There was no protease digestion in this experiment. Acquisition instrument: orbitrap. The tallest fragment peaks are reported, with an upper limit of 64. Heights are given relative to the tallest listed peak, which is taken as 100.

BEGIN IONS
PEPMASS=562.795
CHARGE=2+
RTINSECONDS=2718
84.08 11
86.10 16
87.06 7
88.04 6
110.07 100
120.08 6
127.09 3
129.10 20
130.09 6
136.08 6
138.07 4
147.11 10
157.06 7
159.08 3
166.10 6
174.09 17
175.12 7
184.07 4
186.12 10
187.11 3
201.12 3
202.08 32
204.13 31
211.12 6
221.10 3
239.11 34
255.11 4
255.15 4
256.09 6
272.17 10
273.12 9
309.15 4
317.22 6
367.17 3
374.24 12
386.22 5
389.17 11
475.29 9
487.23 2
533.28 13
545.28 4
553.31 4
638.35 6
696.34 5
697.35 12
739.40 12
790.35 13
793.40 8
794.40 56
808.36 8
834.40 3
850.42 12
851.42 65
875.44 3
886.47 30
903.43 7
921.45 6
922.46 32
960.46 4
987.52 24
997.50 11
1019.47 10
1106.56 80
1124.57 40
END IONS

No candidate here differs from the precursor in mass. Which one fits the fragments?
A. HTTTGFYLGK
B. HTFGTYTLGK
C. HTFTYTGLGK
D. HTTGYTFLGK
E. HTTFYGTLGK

HTFTYTGLGK, listed as C.

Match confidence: fairly confident, 90%
Annotation: 110.07: imm. H, 1124.57: p+, 239.11: b2+, 204.13: y2+, 886.47: y8+, 987.52: y9+, 129.10: y1-H2O+, 86.10: imm. L/I, 790.35: b7-H2O+, 374.24: y4+, 739.40: y7+, 84.08: imm. K-NH3, 147.11: y1+, 186.12: y2-H2O+, 475.29: y5+, 808.36: b7+, 903.43: b8-H2O+, 136.08: imm. Y, 120.08: imm. F, 638.35: y6+, 211.12: a2+, 130.09: y1-NH3+, 317.22: y3+, 921.45: b8+, 960.46: b9-H2O+, 187.11: y2-NH3+, 221.10: b2-H2O+, 367.17: b6-H2O++, 487.23: b4+